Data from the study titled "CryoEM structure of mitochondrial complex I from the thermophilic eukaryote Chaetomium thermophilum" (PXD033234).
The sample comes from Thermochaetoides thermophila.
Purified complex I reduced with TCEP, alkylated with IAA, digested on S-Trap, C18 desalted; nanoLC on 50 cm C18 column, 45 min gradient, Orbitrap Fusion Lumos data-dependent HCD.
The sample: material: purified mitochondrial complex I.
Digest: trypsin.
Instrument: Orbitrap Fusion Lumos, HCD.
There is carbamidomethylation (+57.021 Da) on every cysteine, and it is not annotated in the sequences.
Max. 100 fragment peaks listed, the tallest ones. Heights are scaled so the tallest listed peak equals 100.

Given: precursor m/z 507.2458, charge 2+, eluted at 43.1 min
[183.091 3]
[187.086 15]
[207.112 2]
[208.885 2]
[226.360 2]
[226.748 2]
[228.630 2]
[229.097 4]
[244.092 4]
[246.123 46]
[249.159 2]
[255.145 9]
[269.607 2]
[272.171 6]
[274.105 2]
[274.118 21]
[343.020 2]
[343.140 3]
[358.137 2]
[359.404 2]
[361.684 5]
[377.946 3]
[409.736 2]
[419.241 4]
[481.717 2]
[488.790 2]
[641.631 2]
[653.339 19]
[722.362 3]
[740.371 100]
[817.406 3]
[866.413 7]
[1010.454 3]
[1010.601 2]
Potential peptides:
  SWSFSFPR | near certain, 99%
PTMs: none | Formula: C49H64N12O12 | Precursor mass error: +0.4 ppm | Bonds covered: 4 of 7 | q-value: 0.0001 | Precursor neutral mass: 1012.477 Da | Order not fixed by the main ion series: S1-W2, F4-S5, P7-R8
Fragment ions: 740.371 (y(6)), 246.123 (a(2)), 274.118 (b(2)), 653.339 (y(5)), 255.145 (y(2)-NH3), 272.171 (y(2)), 361.684 (y(6)-H2O++), 419.241 (y(3)), 722.362 (y(6)-H2O), 343.140 (b(3)-H2O)